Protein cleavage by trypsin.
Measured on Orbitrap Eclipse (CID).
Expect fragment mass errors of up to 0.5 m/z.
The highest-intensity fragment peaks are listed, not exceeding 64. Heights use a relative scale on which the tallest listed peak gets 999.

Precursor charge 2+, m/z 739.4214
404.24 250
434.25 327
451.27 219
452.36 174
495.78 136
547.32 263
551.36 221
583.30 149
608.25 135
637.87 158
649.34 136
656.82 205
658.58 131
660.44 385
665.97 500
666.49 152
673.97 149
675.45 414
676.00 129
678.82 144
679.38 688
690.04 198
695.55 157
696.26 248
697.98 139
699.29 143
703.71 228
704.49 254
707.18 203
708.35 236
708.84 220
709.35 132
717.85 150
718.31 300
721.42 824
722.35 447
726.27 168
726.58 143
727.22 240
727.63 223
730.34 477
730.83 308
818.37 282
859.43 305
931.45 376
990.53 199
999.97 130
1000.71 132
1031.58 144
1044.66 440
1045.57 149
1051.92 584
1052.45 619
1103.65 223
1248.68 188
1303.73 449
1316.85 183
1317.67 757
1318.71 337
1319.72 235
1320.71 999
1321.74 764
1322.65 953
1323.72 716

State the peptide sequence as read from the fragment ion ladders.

For the precursor at m/z 739.4214 in charge state 2+, the neutral mass is 1476.828 Da.

y ions read from the C-terminal end; the starting point is water plus a proton (19.018):
y 818.37: +799.35 = a gap, left open
y 931.45: +113.08 = L/I
y 1044.66: +113.21 = L/I
Taking the last y ion from MH+ leaves 433.18 = E with the terminal +304.21

Reading from the N-terminal end, the b series starts at a proton (1.007):
b1 434.25: +433.24 = E with the terminal +304.21
b2 547.32: +113.07 = L/I
b3 660.44: +113.12 = L/I
b5 859.43: +198.99 = maybe A + Q; order not shown
b6 990.53: +131.10 = M
b7 1103.65: +113.12 = L/I
b9 1303.73: +200.08 = maybe A + E, or L/I + S, or T + V; order not shown
What remains between the final b ion and the whole peptide (MH+, less water)? 156.09 = R

These steps get as far as (tmtpro)-ELL{198.99}ML{200.08}R, leaving the gaps open. L is written for L/I.

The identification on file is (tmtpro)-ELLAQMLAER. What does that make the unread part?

198.99 Da is AQ, whose residues add up to 199.096.
200.08 Da is AE, whose residues add up to 200.080.
Calculated mass 1476.829 Da; observed 1476.828 Da.

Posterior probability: 0.99
Identified fragments:
818.37 y7+
931.45 y8+
1044.66 y9+
434.25 b1+
547.32 b2+
660.44 b3+
859.43 b5+
990.53 b6+
1103.65 b7+
1303.73 b9+
730.34 precursor-H2O++
1045.57 y9+ 13C